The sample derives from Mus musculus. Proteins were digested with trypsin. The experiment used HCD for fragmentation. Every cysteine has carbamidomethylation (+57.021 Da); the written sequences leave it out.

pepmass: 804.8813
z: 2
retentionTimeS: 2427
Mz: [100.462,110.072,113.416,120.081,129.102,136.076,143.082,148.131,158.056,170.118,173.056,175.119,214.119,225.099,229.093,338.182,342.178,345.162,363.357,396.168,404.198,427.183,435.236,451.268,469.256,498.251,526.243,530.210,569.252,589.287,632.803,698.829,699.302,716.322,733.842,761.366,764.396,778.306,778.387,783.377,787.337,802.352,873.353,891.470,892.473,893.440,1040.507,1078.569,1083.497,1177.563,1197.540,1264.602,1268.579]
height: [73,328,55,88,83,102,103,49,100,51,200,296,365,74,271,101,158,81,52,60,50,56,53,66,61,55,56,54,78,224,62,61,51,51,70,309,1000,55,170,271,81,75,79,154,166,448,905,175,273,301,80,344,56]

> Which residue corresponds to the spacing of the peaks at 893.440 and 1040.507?
A gap of 147.067 fits phenylalanine (F), residue mass 147.068.

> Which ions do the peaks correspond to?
{"y1": 175.119, "y3": 451.268, "y6": 764.396, "y7": 893.440, "y8": 1040.507, "y9": 1177.563, "y9^2+": 589.287, "y10": 1264.602, "y10^2+": 632.803, "y12^2+": 733.842, "b1": 143.082, "b2": 214.119, "b3": 345.162, "b5": 569.252, "b6": 716.322, "internal SH": 225.099, "imm(H)": 110.072, "imm(F)": 120.081, "imm(Y)": 136.076}

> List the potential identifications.
[Carbamyl]-VAMSHFEPSEYIR, high

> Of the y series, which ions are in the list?
y1, y3, y6, y7, y8, y9, y10 and y12.